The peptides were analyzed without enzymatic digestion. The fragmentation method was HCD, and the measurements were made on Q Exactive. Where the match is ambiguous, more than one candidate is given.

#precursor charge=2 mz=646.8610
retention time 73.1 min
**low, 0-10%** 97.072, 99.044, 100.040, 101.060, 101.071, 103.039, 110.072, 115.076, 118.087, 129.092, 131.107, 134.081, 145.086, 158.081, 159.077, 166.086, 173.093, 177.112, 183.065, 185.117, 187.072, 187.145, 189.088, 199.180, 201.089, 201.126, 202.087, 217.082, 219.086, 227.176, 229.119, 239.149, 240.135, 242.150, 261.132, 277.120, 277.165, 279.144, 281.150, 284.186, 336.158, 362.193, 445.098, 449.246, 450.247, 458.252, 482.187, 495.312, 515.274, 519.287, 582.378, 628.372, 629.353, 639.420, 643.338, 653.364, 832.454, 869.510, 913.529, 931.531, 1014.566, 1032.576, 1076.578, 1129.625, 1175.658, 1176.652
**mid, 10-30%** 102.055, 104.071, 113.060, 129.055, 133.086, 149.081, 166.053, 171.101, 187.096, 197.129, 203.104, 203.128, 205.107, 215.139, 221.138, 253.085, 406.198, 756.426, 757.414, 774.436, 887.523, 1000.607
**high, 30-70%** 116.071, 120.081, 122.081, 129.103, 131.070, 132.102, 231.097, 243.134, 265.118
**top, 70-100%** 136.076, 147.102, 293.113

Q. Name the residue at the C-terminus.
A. Leucine or isoleucine (L/I).

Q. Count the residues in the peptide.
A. Peptide length = 11 residues.

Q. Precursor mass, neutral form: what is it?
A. M = (m/z − 1.00728) × 2 = 1291.707 Da.

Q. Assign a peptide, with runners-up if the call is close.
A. YELIQKGVTEL (98%)

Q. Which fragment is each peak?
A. imm(Q) = 101.07, imm(E) = 102.06, y1 = 132.10, imm(Y) = 136.08, y2-H2O = 243.13, a2 = 265.12, b2 = 293.11, y3 = 362.19, b3 = 406.20, b4 = 519.29, y6-H2O = 628.37, y6-NH3 = 629.35, y7-H2O = 756.43, y7 = 774.44, b7 = 832.45, y8-H2O = 869.51, y8 = 887.52, b8 = 931.53, y9 = 1000.61, b9-H2O = 1014.57, b9 = 1032.58